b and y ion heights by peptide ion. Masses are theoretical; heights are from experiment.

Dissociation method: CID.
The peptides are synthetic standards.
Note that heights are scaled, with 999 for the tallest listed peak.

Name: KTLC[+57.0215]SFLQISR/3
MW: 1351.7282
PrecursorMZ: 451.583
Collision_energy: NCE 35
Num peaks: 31
131.579 1 y2 2+
172.121 2 b3 2+
175.119 42 y1
188.121 31 y3 2+
230.150 8 b2
252.136 154 b4 2+
252.150 154 y4 2+
262.151 314 y2
295.652 15 b5 2+
308.692 269 y5 2+
343.234 45 b3
369.186 180 b6 2+
375.235 785 y3
382.227 44 y6 2+
425.728 495 b7 2+
425.743 495 y7 2+
489.758 610 b8 2+
503.265 999 b4
503.294 999 y4
505.758 67 y8 2+
546.299 306 b9 2+
562.300 26 y9 2+
590.297 156 b5
612.824 15 y10 2+
616.378 264 y5
737.365 404 b6
763.446 13 y6
850.449 210 b7
850.478 210 y7
978.508 47 b8
1010.509 1 y8

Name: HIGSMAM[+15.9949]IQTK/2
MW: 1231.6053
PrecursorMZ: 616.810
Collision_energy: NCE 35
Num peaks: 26
248.160 29 y2
251.150 309 b2
299.144 4 b6 2+
308.172 15 b3
354.191 3 y6 2+
376.219 21 y3
395.204 21 b4
419.712 3 y7 2+
429.204 16 b8 2+
463.228 7 y8 2+
489.303 39 y4
493.233 8 b9 2+
526.244 38 b5
543.757 32 b10 2+
548.280 43 y10 2+
597.281 37 b6
636.339 21 y5
707.376 72 y6
744.317 39 b7
838.416 39 y7
857.401 54 b8
925.448 62 y8
982.470 999 y9
985.459 74 b9
1086.507 31 b10
1095.554 115 y10

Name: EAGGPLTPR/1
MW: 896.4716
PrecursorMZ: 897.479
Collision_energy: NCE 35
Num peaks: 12
272.172 51 y2
315.130 2 b4
373.219 31 y3
412.183 1 b5
486.303 5 y4
525.267 39 b6
583.356 96 y5
626.314 87 b7
640.378 80 y6
697.399 125 y7
723.367 11 b8
768.436 999 y8

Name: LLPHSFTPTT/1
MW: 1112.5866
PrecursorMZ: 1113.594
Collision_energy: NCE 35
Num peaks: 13
318.166 9 y3
419.214 9 y4
461.287 45 b4
548.319 55 b5
566.282 3 y5
653.314 11 y6
695.388 134 b6
790.373 22 y7
796.435 721 b7
887.426 999 y8
893.488 22 b8
994.536 205 b9
1000.510 27 y9

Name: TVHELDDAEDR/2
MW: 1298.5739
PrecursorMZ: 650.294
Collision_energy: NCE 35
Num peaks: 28
201.123 6 b2
290.146 30 y2
303.130 5 y5 2+
338.182 64 b3
348.172 17 b6 2+
360.643 5 y6 2+
405.685 4 b7 2+
417.185 4 y7 2+
419.188 9 y3
441.204 3 b8 2+
467.225 63 b4
481.707 6 y8 2+
490.226 78 y4
505.725 13 b9 2+
550.236 999 y9 2+
563.238 16 b10 2+
580.309 58 b5
605.253 238 y5
695.336 32 b6
720.279 99 y6
810.363 69 b7
833.364 180 y7
881.400 15 b8
962.406 199 y8
1010.443 49 b9
1099.465 64 y9
1125.469 28 b10
1198.533 2 y10

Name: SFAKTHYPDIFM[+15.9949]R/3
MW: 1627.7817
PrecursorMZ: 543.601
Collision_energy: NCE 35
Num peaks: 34
175.119 25 y1
235.108 135 b2
235.115 135 y3 2+
268.147 5 b5 2+
291.657 7 y4 2+
306.145 30 b3
322.154 25 y2
336.677 75 b6 2+
349.171 4 y5 2+
397.697 796 y6 2+
418.208 337 b7 2+
434.240 19 b4
466.735 25 b8 2+
469.223 111 y3
479.229 296 y7 2+
524.248 228 b9 2+
535.287 140 b5
580.790 27 b10 2+
582.307 185 y4
598.282 80 y9 2+
654.325 89 b11 2+
662.329 154 y10 2+
672.346 446 b6
697.848 999 y11 2+
727.842 24 b12 2+
771.382 29 y12 2+
794.387 749 y6
835.410 410 b7
932.462 1 b8
957.450 32 y7
1047.489 3 b9
1094.509 5 y8
1160.573 2 b10
1195.556 4 y9

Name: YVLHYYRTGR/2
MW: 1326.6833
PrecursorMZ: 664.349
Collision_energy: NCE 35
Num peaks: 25
232.140 42 y2
263.139 269 b2
326.680 11 y5 2+
333.188 213 y3
376.223 37 b3
408.212 45 y6 2+
420.208 12 b6 2+
476.741 702 y7 2+
489.289 90 y4
498.259 52 b7 2+
513.282 316 b4
533.283 999 y8 2+
548.782 61 b8 2+
577.293 115 b9 2+
582.817 230 y9 2+
652.353 295 y5
676.345 229 b5
815.416 456 y6
839.409 209 b6
952.475 224 y7
995.510 163 b7
1065.559 93 y8
1096.557 31 b8
1153.579 231 b9
1164.627 1 y9

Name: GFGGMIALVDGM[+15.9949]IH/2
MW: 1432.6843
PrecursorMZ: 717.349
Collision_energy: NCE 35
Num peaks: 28
205.097 1 b2
262.119 5 b3
269.161 19 y2
319.140 12 b4
400.702 1 y7 2+
416.196 48 y3
450.181 142 b5
473.218 261 y4
492.763 10 y9 2+
558.283 24 y10 2+
563.265 312 b6
586.794 17 y11 2+
588.245 624 y5
615.305 49 y12 2+
634.302 270 b7
687.313 651 y6
747.386 296 b8
800.397 511 y7
846.454 381 b9
871.434 999 y8
961.481 206 b10
984.518 419 y9
1018.503 32 b11
1115.559 38 y10
1165.538 19 b12
1172.580 11 y11
1229.602 29 y12
1278.622 53 b13

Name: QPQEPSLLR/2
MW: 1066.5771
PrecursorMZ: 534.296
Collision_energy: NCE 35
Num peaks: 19
175.119 29 y1
226.119 2 b2
288.203 58 y2
293.190 11 y5 2+
354.177 2 b3
357.711 2 y6 2+
401.287 17 y3
421.740 58 y7 2+
470.267 14 y8 2+
483.220 4 b4
488.319 19 y4
580.273 11 b5
585.372 999 y5
667.305 4 b6
714.414 74 y6
780.389 1 b7
842.473 22 y7
893.473 6 b8
939.526 1 y8